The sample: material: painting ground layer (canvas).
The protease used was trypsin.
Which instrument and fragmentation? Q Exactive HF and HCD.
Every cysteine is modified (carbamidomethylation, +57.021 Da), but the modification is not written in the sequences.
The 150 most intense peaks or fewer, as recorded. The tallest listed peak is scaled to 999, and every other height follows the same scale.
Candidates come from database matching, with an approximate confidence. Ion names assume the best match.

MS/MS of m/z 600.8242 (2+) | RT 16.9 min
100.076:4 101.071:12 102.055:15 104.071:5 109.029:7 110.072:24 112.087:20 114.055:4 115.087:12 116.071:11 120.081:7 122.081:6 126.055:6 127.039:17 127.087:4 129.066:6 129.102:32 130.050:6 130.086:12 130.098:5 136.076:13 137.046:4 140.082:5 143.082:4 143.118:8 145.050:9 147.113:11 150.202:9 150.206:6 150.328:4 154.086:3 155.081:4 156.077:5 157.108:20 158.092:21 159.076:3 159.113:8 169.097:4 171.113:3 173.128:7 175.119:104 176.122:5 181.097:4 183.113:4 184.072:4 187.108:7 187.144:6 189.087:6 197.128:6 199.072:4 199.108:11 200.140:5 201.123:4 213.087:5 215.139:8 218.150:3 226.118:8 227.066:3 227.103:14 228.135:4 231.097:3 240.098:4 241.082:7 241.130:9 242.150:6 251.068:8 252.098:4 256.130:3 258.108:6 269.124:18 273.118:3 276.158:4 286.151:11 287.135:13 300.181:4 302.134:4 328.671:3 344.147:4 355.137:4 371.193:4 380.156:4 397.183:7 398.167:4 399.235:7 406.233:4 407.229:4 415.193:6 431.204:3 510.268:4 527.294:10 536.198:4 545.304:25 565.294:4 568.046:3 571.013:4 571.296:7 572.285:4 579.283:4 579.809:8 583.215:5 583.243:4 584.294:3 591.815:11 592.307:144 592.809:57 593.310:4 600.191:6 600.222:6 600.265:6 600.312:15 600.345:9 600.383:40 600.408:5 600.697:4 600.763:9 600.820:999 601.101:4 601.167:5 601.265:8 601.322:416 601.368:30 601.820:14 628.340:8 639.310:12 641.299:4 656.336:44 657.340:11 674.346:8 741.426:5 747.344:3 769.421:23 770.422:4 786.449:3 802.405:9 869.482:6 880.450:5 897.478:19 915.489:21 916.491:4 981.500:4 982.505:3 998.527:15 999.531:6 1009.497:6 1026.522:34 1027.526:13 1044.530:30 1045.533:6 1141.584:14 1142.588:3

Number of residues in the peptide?
Its length is 9 residues.

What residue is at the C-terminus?
Arginine, written R.

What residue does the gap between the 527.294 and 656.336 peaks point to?
The peaks are 129.042 apart, matching glutamate (E) with residue mass 129.043.

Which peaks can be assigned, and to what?
imm Q: 101.071
imm E: 102.055
imm R-NH3: 112.087
y1-H2O+: 157.108
y1-NH3+: 158.092
y1+: 175.119
y1+ M+1: 176.122
internal QE-H2O: 240.098
internal LQ: 242.150
internal QE: 258.108
b2-NH3+: 269.124
b2+: 286.151
y2-NH3+: 287.135
b5++: 328.671
internal ELQ: 371.193
b3+: 399.235
y3-NH3+: 415.193
b4-NH3+: 510.268
b4+: 527.294
y4+: 545.304
prec-H2O++: 591.815
prec-NH3++: 592.307
prec-NH3++ M+1: 592.809
prec-NH3++ M+2: 593.310
prec++: 600.820
a5+: 628.340
b5-NH3+: 639.310
b5+: 656.336
b5+ M+1: 657.340
y5+: 674.346
a6+: 741.426
b6+: 769.421
b6+ M+1: 770.422
y6+: 802.405
a7+: 869.482
b7-NH3+: 880.450
b7+: 897.478
y7+: 915.489
y7+ M+1: 916.491
a8+: 998.527
a8+ M+1: 999.531
b8-NH3+: 1009.497
b8+: 1026.522
b8+ M+1: 1027.526
y8+: 1044.530
y8+ M+1: 1045.533

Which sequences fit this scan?
RELQELQER
Confidence: 0.99

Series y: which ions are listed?
y1, y4, y5, y6, y7 and y8.

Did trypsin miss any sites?
1 left uncut: after R1.

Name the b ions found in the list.
b2, b3, b4, b5, b6, b7 and b8.